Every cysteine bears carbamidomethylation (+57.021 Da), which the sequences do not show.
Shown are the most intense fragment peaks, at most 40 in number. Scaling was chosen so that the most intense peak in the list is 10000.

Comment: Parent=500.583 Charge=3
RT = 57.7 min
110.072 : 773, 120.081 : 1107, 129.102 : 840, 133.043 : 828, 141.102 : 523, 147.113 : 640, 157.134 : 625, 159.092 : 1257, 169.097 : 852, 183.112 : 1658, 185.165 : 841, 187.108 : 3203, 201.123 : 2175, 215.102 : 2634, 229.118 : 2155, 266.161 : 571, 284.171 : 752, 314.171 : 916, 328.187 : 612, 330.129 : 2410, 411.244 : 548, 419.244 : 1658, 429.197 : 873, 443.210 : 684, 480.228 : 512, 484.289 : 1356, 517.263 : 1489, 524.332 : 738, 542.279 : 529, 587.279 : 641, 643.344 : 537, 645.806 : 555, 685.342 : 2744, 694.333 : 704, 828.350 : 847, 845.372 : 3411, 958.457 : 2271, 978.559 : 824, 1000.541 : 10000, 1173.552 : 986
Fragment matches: imm(H) 110.07; y1-H2O+ 129.10; imm(C(cam)) 133.04; y1+ 147.11; imm(W) 159.09; a2+ 201.12; b2+ 229.12; y2-H2O+ 266.16; y2+ 284.17; int. VDV 314.17; b3+ 328.19; int. DVD 330.13; int. DVDV 429.20; b4+ 443.21; b5+ 542.28; y6+ 685.34; y7-NH3+ 828.35; y7+ 845.37; y8+ 958.46
Proposed peptides: {"LDVDVLCWGGTHK": 0.99}
PTMs: only the fixed ones; Calculated mass: 1498.7238 Da; Protein's organism: Sordaria macrospora

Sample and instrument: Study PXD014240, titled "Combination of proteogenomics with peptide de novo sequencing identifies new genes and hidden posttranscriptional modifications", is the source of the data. Sample source (organism): Sordaria macrospora. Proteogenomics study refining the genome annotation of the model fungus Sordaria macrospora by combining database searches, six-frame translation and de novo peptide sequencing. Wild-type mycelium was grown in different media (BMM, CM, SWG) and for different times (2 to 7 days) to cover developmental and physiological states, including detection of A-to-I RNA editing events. The sample: strain: R19027 (wild type); genotype: wild type; genome: PRJNA391581; material: mycelium; time: 7 days; medium: BMM liquid medium; method: trypsin digestion, pH 8. Proteolysis was carried out with trypsin.